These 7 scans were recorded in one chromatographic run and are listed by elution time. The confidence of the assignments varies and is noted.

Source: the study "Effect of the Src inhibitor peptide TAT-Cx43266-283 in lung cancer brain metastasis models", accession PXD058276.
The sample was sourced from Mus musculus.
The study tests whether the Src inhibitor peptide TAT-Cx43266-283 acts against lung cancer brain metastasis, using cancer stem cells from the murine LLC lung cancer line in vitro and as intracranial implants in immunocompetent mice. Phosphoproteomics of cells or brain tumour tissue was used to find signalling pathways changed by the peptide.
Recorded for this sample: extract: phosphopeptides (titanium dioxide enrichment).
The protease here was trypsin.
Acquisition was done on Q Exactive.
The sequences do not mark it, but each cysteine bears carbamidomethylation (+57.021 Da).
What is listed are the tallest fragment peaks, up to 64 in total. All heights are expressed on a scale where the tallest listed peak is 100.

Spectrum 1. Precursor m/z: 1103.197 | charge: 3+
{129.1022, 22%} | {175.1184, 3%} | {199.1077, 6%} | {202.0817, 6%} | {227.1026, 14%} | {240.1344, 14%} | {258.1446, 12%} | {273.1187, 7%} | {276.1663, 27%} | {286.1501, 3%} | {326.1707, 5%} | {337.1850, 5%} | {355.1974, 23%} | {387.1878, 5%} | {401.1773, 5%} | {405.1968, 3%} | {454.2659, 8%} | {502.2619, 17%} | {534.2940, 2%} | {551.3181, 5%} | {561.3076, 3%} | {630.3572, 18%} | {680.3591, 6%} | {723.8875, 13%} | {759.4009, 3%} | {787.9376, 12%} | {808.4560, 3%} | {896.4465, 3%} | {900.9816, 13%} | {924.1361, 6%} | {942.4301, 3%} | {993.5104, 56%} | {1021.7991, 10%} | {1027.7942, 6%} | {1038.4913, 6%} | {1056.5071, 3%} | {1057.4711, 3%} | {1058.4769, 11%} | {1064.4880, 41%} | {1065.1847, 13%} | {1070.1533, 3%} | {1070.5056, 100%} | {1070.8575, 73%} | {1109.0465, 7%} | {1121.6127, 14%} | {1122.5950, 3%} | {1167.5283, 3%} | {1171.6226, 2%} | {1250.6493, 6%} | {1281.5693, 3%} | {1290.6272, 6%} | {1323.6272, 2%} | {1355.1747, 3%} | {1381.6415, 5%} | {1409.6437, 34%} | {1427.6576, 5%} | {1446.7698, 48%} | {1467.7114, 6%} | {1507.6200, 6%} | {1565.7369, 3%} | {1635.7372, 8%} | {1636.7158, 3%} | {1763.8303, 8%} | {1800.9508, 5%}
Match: SNAVS(ph)PTRNEENGAPEKPVEKPHEKPETR, 0.95
Modified residues: phosphorylation on S5
Protein match: La-related protein 4 (Larp4, Q8BWW4)
Ion assignments:
  175.1184 y1
  276.1663 y2
  502.2619 y4
  630.3572 y5
  759.4009 y6
  896.4465 y7
  993.5104 y8
  1121.6127 y9
  561.3076 y9²⁺
  1250.6493 y10
  1446.7698 y12
  723.8875 y12²⁺
  787.9376 y13²⁺
  1800.9508 y15
  900.9816 y15²⁺
  202.0817 b2
  273.1187 b3
  1507.6200 b14
  1038.4913 b10-H3PO4
  1167.5283 b11-H3PO4
  1281.5693 b12-H3PO4
  1409.6437 b14-H3PO4
  1635.7372 b16-H3PO4
  1763.8303 b17-H3PO4
  1109.0465 b21-H3PO4²⁺
  1290.6272 b24-H3PO4²⁺
  1467.7114 b27-H3PO4²⁺
  199.1077 int. PT
  227.1026 int. PE
  240.1344 int. EK-H2O
  258.1446 int. EK
  326.1707 int. PVE
  337.1850 int. PEK-H2O
  355.1974 int. PEK
  454.2659 int. EKPV
  551.3181 int. PEKPV
  680.3591 int. PEKPVE

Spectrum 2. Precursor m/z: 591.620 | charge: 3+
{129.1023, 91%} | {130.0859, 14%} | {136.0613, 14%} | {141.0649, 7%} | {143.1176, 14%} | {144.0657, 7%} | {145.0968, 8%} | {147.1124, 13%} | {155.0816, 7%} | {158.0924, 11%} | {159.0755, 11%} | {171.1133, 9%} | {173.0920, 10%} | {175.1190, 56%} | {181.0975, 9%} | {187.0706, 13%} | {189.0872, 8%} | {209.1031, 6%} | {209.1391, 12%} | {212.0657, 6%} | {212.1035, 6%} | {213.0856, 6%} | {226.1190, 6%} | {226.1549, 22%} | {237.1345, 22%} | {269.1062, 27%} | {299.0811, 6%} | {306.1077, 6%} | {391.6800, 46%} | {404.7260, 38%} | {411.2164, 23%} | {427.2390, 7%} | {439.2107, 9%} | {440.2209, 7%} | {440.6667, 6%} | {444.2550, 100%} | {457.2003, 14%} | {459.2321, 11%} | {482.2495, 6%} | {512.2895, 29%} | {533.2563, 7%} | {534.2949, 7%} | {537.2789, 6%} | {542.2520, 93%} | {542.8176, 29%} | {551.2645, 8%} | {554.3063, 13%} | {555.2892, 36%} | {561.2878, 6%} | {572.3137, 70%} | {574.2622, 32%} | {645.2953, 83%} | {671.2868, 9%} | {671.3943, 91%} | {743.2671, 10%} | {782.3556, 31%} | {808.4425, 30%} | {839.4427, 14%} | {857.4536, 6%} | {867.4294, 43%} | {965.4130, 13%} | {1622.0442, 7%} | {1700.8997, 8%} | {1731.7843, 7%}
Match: DTTQRS(ph)PVHVQPTAR, 0.55 or DT(ph)TQRSPVHVQPTAR, 0.25 or DTT(ph)QRSPVHVQPTAR, 0.05
Too few site-determining ions to place the modification firmly.
Protein match: AHNAK nucleoprotein 2 (Ahnak2, A0A7N9VR94)
Ion assignments (best match):
  175.1190 y1
  444.2550 y4
  572.3137 y5
  671.3943 y6
  808.4425 y7
  404.7260 y7²⁺
  965.4130 b8
  158.0924 y1-NH3
  554.3063 y5-H2O
  555.2892 y5-NH3
  867.4294 b8-H3PO4
  189.0872 a2

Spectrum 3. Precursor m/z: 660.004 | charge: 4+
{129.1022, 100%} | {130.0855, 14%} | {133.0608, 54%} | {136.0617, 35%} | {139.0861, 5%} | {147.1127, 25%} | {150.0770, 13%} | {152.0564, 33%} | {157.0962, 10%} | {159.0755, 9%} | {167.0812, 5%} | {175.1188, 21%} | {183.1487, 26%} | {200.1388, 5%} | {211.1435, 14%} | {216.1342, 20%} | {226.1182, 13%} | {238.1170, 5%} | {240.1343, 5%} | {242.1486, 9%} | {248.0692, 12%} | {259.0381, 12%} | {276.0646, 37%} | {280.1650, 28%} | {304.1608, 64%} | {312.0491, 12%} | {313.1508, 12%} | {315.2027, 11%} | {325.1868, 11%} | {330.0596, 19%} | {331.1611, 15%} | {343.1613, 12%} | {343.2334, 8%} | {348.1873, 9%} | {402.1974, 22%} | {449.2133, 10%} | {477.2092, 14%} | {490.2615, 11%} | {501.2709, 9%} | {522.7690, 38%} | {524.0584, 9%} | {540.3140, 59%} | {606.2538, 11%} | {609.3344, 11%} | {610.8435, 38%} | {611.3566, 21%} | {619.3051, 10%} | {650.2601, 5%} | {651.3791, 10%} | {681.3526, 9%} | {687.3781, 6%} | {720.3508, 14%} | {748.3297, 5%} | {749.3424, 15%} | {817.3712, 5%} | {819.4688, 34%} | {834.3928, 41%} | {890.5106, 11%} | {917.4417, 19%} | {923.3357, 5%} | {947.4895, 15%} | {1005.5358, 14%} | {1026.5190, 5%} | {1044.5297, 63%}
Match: (pyro)-QLDHES(ph)DDADREDEERSQDER, 0.35 or (pyro)-QLDHESDDADREDEERS(ph)QDER, 0.20 or anything else, 0.45
Too few site-determining ions to place the modification firmly.
Ion assignments (best match):
  175.1188 y1
  304.1608 y2
  477.2092 b4
  606.2538 b5
  449.2133 a4

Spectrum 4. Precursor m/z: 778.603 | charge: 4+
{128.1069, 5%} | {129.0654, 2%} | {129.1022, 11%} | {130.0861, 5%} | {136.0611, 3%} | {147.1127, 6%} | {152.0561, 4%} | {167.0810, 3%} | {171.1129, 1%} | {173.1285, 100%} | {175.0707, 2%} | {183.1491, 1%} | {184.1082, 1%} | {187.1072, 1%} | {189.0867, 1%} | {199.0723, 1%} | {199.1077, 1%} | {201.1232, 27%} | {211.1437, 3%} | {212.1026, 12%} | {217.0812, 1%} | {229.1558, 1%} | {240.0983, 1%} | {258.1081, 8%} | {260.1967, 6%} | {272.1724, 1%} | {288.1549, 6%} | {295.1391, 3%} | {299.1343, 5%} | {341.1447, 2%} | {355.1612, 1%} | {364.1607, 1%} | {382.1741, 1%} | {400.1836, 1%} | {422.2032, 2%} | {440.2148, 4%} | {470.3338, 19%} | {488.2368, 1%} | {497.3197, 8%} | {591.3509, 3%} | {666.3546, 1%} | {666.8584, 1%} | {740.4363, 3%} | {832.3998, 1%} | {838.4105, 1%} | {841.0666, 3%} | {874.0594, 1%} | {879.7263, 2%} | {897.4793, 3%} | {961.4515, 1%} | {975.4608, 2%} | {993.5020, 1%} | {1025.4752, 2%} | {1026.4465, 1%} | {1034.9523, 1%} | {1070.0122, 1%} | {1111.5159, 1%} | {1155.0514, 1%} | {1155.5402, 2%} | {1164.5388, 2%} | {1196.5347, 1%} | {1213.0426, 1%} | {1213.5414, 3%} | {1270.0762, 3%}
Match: TVSSTPNSTAEEEAHDLTEHHNSS(ph)PLLK, 0.70 or TVSSTPNSTAEEEAHDLTEHHNS(ph)SPLLK, 0.20
Too few site-determining ions to place the modification firmly.
Protein match: Tyrosine-protein phosphatase non-receptor type 12 (Ptpn12, P35831)
Ion assignments (best match):
  147.1127 y1
  260.1967 y2
  470.3338 y4
  838.4105 y7
  975.4608 y8
  488.2368 y8²⁺
  1213.0426 y21²⁺
  201.1232 b2
  288.1549 b3
  129.1022 y1-H2O
  130.0861 y1-NH3
  740.4363 y7-H3PO4
  1070.0122 y19-H3PO4²⁺
  173.1285 a2
  171.1129 int. TP-CO
  175.0707 int. SS
  183.1491 int. PL-CO
  184.1082 int. PN-CO
  187.1072 int. VS
  189.0867 int. ST
  199.1077 int. TP
  211.1437 int. PL
  212.1026 int. PN
  299.1343 int. PNS
  400.1836 int. STPN
  1213.5414 y21²⁺ iso1

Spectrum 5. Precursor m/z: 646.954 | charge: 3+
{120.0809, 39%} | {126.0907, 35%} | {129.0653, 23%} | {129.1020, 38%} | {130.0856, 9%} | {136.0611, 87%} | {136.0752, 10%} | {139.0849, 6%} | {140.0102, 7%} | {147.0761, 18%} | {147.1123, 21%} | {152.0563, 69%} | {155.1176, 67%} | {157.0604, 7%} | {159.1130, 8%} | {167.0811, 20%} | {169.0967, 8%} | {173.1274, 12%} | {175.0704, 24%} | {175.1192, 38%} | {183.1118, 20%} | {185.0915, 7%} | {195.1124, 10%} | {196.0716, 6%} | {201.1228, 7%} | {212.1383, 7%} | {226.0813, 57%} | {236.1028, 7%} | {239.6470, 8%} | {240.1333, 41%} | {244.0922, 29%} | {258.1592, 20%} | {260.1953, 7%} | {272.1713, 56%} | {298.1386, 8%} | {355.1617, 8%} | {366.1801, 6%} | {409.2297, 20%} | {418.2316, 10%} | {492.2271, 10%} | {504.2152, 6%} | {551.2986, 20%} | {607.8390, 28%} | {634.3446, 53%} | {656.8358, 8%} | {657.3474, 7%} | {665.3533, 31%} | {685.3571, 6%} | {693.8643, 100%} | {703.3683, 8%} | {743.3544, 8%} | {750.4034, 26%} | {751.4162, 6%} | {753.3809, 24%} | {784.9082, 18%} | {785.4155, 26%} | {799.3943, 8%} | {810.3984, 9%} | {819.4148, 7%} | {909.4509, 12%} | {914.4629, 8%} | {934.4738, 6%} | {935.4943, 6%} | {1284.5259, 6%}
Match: SSS(ph)LGDLLRES(ph)PQHPR, 0.90
Modified residues: phosphorylation on S3 and phosphorylation on S11
Protein match: Pleckstrin homology domain-containing family O member 2 (Plekho2, Q8K124)
Ion assignments:
  175.1192 y1
  272.1713 y2
  409.2297 y3
  634.3446 y5
  656.8358 y10²⁺
  799.3943 y13²⁺
  175.0704 b2
  703.3683 y6-H3PO4
  551.2986 y9-H3PO4²⁺
  607.8390 y10-H3PO4²⁺
  665.3533 y11-H3PO4²⁺
  693.8643 y12-H3PO4²⁺
  750.4034 y13-H3PO4²⁺
  157.0604 b2-H2O
  244.0922 b3-H3PO4
  147.0761 a2

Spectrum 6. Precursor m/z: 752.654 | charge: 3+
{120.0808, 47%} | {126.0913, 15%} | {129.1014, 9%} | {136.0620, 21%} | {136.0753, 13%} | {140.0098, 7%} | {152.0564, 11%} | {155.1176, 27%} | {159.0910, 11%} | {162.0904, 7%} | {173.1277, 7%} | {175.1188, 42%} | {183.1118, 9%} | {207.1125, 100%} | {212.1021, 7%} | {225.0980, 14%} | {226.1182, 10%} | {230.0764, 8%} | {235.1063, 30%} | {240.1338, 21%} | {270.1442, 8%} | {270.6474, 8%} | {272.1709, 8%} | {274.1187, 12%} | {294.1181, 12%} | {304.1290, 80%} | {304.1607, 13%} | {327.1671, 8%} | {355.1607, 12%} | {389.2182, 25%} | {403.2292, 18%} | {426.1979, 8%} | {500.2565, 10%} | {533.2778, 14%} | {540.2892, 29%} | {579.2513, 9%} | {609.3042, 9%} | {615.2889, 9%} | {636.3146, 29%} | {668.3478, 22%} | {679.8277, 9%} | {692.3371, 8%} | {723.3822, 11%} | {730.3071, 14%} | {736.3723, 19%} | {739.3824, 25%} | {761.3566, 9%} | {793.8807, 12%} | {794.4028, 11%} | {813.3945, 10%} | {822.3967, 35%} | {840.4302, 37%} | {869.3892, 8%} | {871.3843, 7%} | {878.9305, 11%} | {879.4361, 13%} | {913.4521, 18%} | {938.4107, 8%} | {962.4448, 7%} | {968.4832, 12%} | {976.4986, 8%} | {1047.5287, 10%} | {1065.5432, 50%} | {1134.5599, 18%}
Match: SFS(ph)LGDLSHS(ph)PQTAQHVER, 0.98
Modified residues: phosphorylation on S3 and phosphorylation on S10
Protein match: Coiled-coil domain-containing protein 177 (Ccdc177, Q3UHB8)
Ion assignments:
  175.1188 y1
  304.1607 y2
  403.2292 y3
  540.2892 y4
  270.6474 y4²⁺
  668.3478 y5
  739.3824 y6
  840.4302 y7
  968.4832 y8
  1065.5432 y9
  533.2778 y9²⁺
  871.3843 y15²⁺
  235.1063 b2
  1047.5287 y9-H2O
  1134.5599 y10-H3PO4
  636.3146 y11-H3PO4²⁺
  679.8277 y12-H3PO4²⁺
  736.3723 y13-H3PO4²⁺
  793.8807 y14-H3PO4²⁺
  822.3967 y15-H3PO4²⁺
  878.9305 y16-H3PO4²⁺
  962.4448 y17-H3PO4²⁺
  304.1290 b3-H3PO4
  207.1125 a2
  225.0980 int. SH
  226.1182 int. PQ
  327.1671 int. PQT
  120.0808 imm. F
  879.4361 y16-H3PO4²⁺ iso1

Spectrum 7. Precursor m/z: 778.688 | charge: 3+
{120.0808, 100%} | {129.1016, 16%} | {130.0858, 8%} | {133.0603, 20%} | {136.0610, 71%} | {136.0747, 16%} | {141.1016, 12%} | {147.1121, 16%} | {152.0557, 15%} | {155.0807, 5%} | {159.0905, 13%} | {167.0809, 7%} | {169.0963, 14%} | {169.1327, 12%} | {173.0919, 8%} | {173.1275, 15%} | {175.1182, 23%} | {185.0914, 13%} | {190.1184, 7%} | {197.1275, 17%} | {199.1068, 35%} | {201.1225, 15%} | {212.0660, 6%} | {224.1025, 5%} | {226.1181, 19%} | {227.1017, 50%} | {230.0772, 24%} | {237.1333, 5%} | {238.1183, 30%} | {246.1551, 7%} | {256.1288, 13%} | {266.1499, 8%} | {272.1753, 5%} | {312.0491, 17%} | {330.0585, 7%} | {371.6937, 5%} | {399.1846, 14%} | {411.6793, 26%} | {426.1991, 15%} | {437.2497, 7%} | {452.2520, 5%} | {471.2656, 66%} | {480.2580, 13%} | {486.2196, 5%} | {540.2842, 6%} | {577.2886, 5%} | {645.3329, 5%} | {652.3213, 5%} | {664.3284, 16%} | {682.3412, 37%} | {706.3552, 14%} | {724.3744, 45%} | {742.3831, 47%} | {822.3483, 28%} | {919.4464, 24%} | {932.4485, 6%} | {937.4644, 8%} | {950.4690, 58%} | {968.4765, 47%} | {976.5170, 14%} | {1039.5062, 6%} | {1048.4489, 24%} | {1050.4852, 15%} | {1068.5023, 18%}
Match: SPVDSPVPASMFAPEPSS(ph)PGAAR, 0.90
Modified residues: phosphorylation on S18
Protein match: GTP-binding protein 1 (Gtpbp1, O08582)
Ion assignments:
  175.1182 y1
  246.1551 y2
  471.2656 y5
  822.3483 y8
  411.6793 y8²⁺
  1048.4489 y10
  185.0914 b2
  399.1846 b4
  486.2196 b5
  682.3412 b7
  937.4644 b10
  1068.5023 b11
  540.2842 y6-H3PO4
  724.3744 y8-H3PO4
  950.4690 y10-H3PO4
  167.0809 b2-H2O
  266.1499 b3-H2O
  664.3284 b7-H2O
  919.4464 b10-H2O
  1050.4852 b11-H2O
  141.1016 int. PA-CO
  155.0807 int. PG
  169.0963 int. PA
  169.1327 int. PV-CO
  197.1275 int. PV
  199.1068 int. PE-CO
  226.1181 int. PGA
  227.1017 int. PE
  238.1183 int. PAS-H2O
  256.1288 int. PAS
  452.2520 int. PVPAS
  120.0808 imm. F